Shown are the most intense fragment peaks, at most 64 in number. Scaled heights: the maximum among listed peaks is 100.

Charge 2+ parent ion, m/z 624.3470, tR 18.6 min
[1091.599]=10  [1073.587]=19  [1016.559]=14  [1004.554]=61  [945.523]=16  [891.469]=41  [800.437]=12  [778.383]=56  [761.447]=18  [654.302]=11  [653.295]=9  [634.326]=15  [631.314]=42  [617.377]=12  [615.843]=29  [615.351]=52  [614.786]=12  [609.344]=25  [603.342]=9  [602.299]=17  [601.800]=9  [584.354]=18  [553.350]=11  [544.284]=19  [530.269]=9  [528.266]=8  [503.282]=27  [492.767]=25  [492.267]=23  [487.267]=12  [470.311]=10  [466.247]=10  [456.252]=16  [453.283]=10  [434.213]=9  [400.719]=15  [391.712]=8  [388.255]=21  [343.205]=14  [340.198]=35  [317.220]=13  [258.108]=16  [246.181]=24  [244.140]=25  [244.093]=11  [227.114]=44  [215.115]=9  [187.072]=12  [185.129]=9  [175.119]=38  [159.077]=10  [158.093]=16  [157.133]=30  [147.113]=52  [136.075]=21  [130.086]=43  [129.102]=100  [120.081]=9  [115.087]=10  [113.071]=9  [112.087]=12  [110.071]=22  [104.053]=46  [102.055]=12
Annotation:
175.119  y1
487.267  y5
544.284  y6
631.314  y7
778.383  y8
891.469  y9
1004.554  y10
244.140  b2
470.311  b4
617.377  b5
945.523  b9
1016.559  b10
1073.587  b11
158.093  y1-17
215.115  y2-17
227.114  b2-17
340.198  b3-17
453.283  b4-17
615.843  p-17^2
159.077  internal SA
112.087  imm(R-17)
120.081  imm(F)
Best match: SRILFSGPSAGR, 50%; or SRLLFSGPSAGR, 50%
The sequence fits with Ile and with Leu.

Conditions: Sample from Akkermansia muciniphila ATCC BAA-835. Experimental condition: strain: MucT (ATCC BAA-835); material: cells; medium: basal medium; treatment: vehicle control; time: 12 h. Enzyme used for proteolysis: trypsin. Measured on Orbitrap Exploris 480 (HCD).